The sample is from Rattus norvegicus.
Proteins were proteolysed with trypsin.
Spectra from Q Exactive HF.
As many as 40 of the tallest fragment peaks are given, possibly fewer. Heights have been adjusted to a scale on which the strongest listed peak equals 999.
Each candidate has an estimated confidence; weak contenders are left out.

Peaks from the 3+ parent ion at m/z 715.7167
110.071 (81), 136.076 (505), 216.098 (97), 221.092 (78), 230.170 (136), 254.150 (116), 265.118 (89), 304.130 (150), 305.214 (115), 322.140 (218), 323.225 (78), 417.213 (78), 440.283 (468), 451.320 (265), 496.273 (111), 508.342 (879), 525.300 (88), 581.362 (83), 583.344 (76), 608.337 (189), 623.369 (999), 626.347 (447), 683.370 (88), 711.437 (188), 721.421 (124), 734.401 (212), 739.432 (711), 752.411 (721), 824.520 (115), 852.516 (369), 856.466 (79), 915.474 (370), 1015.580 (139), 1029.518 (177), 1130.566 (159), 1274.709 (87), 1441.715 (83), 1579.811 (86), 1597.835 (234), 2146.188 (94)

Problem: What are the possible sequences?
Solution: [TMTpro]-YGTLIYTNYEN[Deamidated]GK[TMTpro]
ID confidence: 99%

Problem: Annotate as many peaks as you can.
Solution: {"623.369": "y3", "508.342": "y2", "752.411": "y4", "739.432": "b4", "136.076": "imm. Y", "440.283": "a1", "626.347": "b3", "915.474": "y5", "852.516": "b5", "451.320": "y1", "734.401": "y4-H2O", "608.337": "b3-H2O", "711.437": "a4", "1029.518": "y6", "1130.566": "y7", "1015.580": "b6", "721.421": "b4-H2O", "305.214": "cleaved tag", "824.520": "a5", "216.098": "int. TN", "265.118": "int. YT", "525.300": "b2"}